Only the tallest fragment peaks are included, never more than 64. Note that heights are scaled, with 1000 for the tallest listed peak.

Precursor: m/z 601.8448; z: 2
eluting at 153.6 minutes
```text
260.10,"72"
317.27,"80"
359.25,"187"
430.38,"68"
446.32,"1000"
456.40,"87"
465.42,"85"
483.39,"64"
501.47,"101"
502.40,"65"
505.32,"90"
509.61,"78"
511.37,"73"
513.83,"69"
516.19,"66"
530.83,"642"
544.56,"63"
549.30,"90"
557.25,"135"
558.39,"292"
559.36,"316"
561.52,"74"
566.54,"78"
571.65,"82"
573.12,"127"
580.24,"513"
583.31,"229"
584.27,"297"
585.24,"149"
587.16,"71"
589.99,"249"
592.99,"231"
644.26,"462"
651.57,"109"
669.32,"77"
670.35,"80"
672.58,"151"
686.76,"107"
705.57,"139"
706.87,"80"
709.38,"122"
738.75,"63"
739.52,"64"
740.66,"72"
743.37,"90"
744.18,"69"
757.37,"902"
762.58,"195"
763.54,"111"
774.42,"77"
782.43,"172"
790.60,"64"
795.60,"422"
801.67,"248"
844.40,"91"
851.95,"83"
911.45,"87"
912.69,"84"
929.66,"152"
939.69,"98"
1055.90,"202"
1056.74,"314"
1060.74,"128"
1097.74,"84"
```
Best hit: [+43.0058]-VMQEILSIVK, 90%
Modifications: carbamylation on the N-terminus
Share of listed intensity explained: 45%
Cleavages seen: 8 of 9
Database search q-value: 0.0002
Taxon: Bacillus subtilis
Interpreted peaks: {"y3": 359.25, "y4": 446.32, "y5": 559.36, "y6": 672.58, "y7": 801.67, "y8": 929.66, "y8^2": 465.42, "y9": 1060.74, "y9^2": 530.83, "b5": 644.26, "b6": 757.37, "b7": 844.40, "b9": 1056.74, "b6-18": 739.52, "precursor-18^2": 592.99}

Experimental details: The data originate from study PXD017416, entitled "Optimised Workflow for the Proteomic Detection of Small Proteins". The sample comes from Bacillus subtilis subsp. subtilis str. 168. Sample details: strain: 168 trp+; material: cells; extract: Lys-C digest; method: LTQ Orbitrap Elite, CID. Tandem mass spectra were obtained by CID. Expect fragment mass errors of up to 0.5 m/z.